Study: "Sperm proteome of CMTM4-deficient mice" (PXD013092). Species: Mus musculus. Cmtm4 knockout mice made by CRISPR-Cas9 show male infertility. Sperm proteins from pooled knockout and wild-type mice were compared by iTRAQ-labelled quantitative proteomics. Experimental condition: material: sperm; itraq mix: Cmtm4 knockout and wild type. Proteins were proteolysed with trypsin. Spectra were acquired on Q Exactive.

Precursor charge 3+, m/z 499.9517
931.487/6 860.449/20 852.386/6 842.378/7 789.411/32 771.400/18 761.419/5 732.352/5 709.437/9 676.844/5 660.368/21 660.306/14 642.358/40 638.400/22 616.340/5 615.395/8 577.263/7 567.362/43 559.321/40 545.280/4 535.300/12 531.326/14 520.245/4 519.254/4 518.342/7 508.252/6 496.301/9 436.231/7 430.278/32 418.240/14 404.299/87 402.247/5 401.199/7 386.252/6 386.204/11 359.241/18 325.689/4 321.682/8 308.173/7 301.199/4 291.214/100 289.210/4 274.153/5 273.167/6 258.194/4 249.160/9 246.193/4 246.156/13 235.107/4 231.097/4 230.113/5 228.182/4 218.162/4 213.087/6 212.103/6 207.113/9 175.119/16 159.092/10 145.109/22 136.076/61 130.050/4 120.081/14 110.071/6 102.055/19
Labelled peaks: 102.055 immonium E, 136.076 immonium Y, 145.109 intact tag, 207.113 int. AY-CO, 213.087 int. ET-H2O, 218.162 a1, 231.097 int. ET, 235.107 int. AY, 246.156 b1, 291.214 y1, 359.241 b2, 404.299 y2, 430.278 b3, 531.326 a4, 559.321 b4, 567.362 y3, 638.400 y4, 642.358 b5-H2O, 660.368 b5, 709.437 y5, 761.419 a6, 771.400 b6-H2O, 789.411 b6, 860.449 b7, 931.487 b8
Candidates:
  (itraq4)-TIAETEAAYLK(itraq4): firm
Modified residues: an iTRAQ 4-plex tag on the N-terminus and an iTRAQ 4-plex tag on K11
Explained intensity: 71%
Measured neutral mass: 1496.833 Da